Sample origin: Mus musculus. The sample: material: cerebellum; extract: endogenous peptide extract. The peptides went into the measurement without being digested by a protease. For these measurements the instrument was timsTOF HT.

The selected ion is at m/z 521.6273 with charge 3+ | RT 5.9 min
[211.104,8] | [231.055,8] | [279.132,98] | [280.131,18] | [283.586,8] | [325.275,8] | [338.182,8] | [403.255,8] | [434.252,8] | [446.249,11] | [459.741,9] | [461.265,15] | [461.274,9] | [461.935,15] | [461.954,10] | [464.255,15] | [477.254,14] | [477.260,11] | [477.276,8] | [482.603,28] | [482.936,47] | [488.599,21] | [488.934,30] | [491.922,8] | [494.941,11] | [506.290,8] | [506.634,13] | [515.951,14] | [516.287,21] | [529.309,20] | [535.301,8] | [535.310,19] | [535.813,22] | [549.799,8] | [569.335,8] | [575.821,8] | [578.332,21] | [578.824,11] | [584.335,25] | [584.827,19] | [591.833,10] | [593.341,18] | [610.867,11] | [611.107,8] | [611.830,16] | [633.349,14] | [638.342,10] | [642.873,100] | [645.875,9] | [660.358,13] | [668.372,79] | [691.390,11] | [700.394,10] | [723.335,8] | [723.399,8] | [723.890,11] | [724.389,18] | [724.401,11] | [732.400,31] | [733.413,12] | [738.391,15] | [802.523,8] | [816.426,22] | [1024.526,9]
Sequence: VQLKRSKNDSKPY
Est. probability: 0.99
Modified residues: none; Chemical formula: C68H115N21O21; Calculated mass: 1561.8576 Da; Share of listed intensity explained: 46%; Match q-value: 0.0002; Observed mass: 1561.860 Da; Order taken from the database: K4-K7, N8-D9, P12-Y13
Peak assignments:
[211.104,8] (b(2)-NH3) | [231.055,8] (unknown) | [279.132,98] (y(2)) | [280.131,18] (unknown) | [283.586,8] (unknown) | [325.275,8] (unknown) | [338.182,8] (unknown) | [403.255,8] (unknown) | [434.252,8] (unknown) | [446.249,11] (unknown) | [459.741,9] (unknown) | [461.265,15] (unknown) | [461.274,9] (unknown) | [461.935,15] (unknown) | [461.954,10] (unknown) | [464.255,15] (unknown) | [477.254,14] (unknown) | [477.260,11] (unknown) | [477.276,8] (unknown) | [482.603,28] (unknown) | [482.936,47] (unknown) | [488.599,21] (y(12)+++) | [488.934,30] (y(12)+++ iso1) | [491.922,8] (unknown) | [494.941,11] (unknown) | [506.290,8] (unknown) | [506.634,13] (unknown) | [515.951,14] (precursor-NH3+++) | [516.287,21] (precursor-NH3+++ iso1) | [529.309,20] (unknown) | [535.301,8] (unknown) | [535.310,19] (b(9)++) | [535.813,22] (b(9)++ iso1) | [549.799,8] (unknown) | [569.335,8] (unknown) | [575.821,8] (unknown) | [578.332,21] (unknown) | [578.824,11] (b(10)++) | [584.335,25] (unknown) | [584.827,19] (unknown) | [591.833,10] (unknown) | [593.341,18] (unknown) | [610.867,11] (unknown) | [611.107,8] (unknown) | [611.830,16] (y(10)++) | [633.349,14] (unknown) | [638.342,10] (unknown) | [642.873,100] (b(11)++) | [645.875,9] (unknown) | [660.358,13] (unknown) | [668.372,79] (y(11)++) | [691.390,11] (unknown) | [700.394,10] (unknown) | [723.335,8] (y(6)) | [723.399,8] (y(12)-H2O++) | [723.890,11] (y(12)-NH3++) | [724.389,18] (y(12)-NH3++ iso1) | [724.401,11] (unknown) | [732.400,31] (y(12)++) | [733.413,12] (unknown) | [738.391,15] (unknown) | [802.523,8] (unknown) | [816.426,22] (unknown) | [1024.526,9] (unknown)